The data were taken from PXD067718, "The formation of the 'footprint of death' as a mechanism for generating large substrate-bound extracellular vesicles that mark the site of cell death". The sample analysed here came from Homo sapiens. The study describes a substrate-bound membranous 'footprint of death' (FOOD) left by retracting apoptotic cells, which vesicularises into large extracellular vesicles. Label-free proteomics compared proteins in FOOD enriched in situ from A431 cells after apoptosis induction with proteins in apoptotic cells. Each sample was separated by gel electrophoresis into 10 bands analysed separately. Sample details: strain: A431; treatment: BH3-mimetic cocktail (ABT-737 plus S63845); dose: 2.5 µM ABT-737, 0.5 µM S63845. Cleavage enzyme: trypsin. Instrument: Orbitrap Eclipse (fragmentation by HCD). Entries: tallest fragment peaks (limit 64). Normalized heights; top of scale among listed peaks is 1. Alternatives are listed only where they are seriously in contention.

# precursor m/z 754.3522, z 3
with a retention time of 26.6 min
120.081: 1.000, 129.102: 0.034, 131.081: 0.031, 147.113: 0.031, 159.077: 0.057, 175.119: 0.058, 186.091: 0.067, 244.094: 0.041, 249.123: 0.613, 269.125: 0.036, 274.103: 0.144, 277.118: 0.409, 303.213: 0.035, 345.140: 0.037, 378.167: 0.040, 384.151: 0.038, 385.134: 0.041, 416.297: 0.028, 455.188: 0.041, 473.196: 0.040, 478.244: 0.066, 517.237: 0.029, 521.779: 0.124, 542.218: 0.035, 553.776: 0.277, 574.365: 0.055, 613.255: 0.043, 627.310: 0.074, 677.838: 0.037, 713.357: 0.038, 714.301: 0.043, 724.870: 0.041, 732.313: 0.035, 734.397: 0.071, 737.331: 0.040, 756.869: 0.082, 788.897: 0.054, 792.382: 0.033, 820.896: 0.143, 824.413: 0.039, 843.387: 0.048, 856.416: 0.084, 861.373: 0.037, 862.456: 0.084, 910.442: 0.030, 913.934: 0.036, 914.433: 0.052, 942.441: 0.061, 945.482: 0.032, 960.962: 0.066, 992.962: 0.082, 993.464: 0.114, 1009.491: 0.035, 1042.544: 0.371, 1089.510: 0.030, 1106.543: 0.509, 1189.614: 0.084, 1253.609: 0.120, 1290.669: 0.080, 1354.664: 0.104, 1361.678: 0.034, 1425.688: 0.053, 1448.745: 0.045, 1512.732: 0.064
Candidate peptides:
* FETGDAGASATFPM[Oxidation]QC[Carbamidomethyl]SALRK | 0.99
Formula: C95H149N27O33S2
Monoisotopic mass: 2260.0253 Da
Precursor error: +4.2 ppm
Explained intensity: 87%
Bonds covered: 18 of 20
Termini: one end was not made by the enzyme
Stretches of unproven order: F1-E2, S17-A18
Identified fragments: Imm-F = 120.081, y1-H2O = 129.102, internal TG-CO = 131.081, y1 = 147.113, internal TG = 159.077, internal GDA = 244.094, a2 = 249.123, internal TGD = 274.103, b2 = 277.118, y2 = 303.213, internal TGDA = 345.140, b3 = 378.167, y3 = 416.297, y9-CH4SO++ = 521.779, y9++ = 553.776, y5 = 574.365, y10++ = 627.310, y11++ = 677.838, y12++ = 713.357, y13-CH4SO++ = 724.870, y6 = 734.397, y13++ = 756.869, y15-CH4SO++ = 788.897, y14++ = 792.382, y15++ = 820.896, y16-CH4SO++ = 824.413, y16++ = 856.416, y7 = 862.456, y18-CH4SO++ = 910.442, y17++ = 913.934, y17++ M+1 = 914.433, y18++ = 942.441, y19-CH4SO++ = 960.962, y19++ = 992.962, y19++ M+1 = 993.464, y8 = 1009.491, y9-CH4SO = 1042.544, y9-NH3 = 1089.510, y9 = 1106.543, y10-CH4SO = 1189.614, y10 = 1253.609, y11-CH4SO = 1290.669, y11 = 1354.664, y12 = 1425.688, y13 = 1512.732